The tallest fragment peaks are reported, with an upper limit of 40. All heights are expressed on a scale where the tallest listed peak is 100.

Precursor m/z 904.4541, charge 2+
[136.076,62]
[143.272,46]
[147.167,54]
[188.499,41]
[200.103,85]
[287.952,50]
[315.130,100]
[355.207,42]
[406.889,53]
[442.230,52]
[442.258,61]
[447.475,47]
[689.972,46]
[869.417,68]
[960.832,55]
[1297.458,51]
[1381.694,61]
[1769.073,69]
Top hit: AQDLGIQNVNMYLSNK, probability 60%
Measured neutral mass: 1806.894 Da
Ions assigned: [(136.076, "imm Y"), (200.103, "b2"), (315.130, "b3"), (869.417, "y7")]

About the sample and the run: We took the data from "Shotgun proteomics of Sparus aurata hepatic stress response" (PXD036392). The sample was prepared from Sparus aurata. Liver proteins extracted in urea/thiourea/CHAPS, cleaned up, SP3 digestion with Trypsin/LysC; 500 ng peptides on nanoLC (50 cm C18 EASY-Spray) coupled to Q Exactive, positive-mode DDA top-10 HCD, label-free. Digestion: trypsin. Acquired on Q Exactive.